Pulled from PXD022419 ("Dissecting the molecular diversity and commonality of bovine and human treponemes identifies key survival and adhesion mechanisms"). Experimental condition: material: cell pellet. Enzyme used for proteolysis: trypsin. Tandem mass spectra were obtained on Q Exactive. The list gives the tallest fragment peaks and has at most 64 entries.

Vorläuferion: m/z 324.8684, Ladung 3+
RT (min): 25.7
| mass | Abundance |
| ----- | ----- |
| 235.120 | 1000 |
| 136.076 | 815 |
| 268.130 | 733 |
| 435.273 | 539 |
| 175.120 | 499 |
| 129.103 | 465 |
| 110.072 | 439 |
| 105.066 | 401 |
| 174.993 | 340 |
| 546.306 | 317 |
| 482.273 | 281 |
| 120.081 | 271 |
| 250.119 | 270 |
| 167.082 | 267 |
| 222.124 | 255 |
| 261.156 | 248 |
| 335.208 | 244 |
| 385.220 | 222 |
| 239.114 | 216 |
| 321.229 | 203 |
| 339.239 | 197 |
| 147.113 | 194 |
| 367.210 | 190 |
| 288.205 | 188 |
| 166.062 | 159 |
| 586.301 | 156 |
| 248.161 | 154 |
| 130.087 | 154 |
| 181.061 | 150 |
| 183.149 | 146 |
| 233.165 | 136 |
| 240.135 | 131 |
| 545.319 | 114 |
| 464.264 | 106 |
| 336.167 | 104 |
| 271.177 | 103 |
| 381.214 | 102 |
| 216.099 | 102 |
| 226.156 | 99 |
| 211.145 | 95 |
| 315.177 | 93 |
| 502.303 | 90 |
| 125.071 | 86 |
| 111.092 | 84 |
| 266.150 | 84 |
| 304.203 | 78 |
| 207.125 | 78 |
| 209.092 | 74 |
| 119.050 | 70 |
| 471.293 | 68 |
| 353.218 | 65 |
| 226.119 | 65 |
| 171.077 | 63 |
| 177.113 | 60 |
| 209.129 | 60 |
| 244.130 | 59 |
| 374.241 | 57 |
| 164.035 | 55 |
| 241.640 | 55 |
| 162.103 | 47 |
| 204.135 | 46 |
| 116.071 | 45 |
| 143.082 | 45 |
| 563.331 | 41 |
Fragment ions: b2-NH3(2+) 105.066; y1-H2O 129.103; y1-NH3 130.087; Y immonium 136.076; y1 147.113; b2-NH3 209.129; b2 226.156; y2-NH3 244.130; y2 261.156; b3-H2O 321.229; b3 339.239; y3 374.241; y4 471.293; b4 502.303
Interpretation: KPIYPLNK (99%)
PTMs: none
Elemental formula: C47H77N11O11
Error: +3.0 ppm
Explained intensity: 25%
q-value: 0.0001
Measured neutral mass: 971.583 Da
Residues the ladder does not order: K1-P2